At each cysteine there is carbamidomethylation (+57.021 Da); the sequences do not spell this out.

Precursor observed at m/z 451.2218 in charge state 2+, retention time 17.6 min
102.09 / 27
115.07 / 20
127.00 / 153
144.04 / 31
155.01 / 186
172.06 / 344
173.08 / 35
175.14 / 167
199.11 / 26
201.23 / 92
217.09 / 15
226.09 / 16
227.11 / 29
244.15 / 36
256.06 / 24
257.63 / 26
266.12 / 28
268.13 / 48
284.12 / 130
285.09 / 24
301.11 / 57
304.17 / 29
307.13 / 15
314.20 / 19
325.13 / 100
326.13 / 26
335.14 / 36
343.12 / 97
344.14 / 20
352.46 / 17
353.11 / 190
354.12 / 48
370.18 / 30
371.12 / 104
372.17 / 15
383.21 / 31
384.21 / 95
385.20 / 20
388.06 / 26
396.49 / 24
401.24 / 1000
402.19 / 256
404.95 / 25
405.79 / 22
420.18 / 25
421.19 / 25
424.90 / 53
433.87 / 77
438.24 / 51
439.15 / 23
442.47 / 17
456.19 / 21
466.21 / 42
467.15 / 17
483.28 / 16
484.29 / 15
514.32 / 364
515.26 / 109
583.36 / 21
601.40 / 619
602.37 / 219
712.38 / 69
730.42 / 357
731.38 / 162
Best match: GNESLPER [60%]
Precursor neutral mass: 900.429 Da
Fragment annotation: 301.11 b3; 371.12 b4-NH3

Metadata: Experimental condition: run type: standard. MS2 fragmentation method: HCD. Material: synthetic peptides.